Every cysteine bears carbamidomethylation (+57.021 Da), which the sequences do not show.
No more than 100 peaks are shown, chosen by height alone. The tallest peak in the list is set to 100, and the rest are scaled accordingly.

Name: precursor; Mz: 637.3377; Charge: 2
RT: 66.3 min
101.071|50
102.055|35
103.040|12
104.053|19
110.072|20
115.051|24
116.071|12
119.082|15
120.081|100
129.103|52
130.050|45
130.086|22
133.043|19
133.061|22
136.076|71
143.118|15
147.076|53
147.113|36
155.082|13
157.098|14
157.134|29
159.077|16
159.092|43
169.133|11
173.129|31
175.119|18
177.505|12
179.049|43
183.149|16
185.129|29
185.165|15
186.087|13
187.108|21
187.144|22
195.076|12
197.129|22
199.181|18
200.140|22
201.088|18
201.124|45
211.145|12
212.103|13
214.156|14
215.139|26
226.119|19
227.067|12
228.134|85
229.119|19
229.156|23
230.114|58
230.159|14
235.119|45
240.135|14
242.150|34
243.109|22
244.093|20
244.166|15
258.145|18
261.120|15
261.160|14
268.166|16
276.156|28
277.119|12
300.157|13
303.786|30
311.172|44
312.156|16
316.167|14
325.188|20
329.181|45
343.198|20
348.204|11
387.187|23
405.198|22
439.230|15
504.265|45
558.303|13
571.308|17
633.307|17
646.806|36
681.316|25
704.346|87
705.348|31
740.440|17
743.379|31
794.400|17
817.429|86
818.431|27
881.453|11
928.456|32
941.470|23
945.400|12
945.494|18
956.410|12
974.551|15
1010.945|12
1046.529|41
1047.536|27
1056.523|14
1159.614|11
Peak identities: 147.113 = y1+, 276.156 = y2+, 405.198 = y3+, 504.265 = y4+, 633.307 = y5+, 704.346 = y6+, 817.429 = y7+, 945.494 = y8+, 1046.529 = y9+, 1159.614 = y10+, 115.051 = b1+, 228.134 = b2+, 329.181 = b3+, 129.103 = y1-H2O+, 130.086 = y1-NH3+, 258.145 = y2-H2O+, 387.187 = y3-H2O+, 928.456 = y8-NH3+, 571.308 = y10-H2O++, 311.172 = b3-H2O+, 439.230 = b4-H2O+, 200.140 = a2+, 300.157 = internal AEV, 325.188 = internal LTQ-H2O, 343.198 = internal LTQ, 101.071 = immonium Q, 102.055 = immonium E, 705.348 = y6+ isotope, 818.431 = y7+ isotope, 1047.536 = y9+ isotope
Leading candidate: (+43.01)-ALTQLAEVEEK, probability 90%
Elemental formula: C54H92N14O21
Calculated monoisotopic mass: 1272.6561 Da
Precursor mass error: +3.7 ppm
Intensity explained: 39%
Measured neutral mass: 1272.661 Da

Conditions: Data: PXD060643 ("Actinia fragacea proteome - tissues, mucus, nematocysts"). The biological source of the sample is Actinia fragacea. The sample: extract: SDT buffer protein extract, trypsin digest. The digest was prepared with trypsin. The mass spectrometer used was Q Exactive HF, with HCD as the fragmentation method.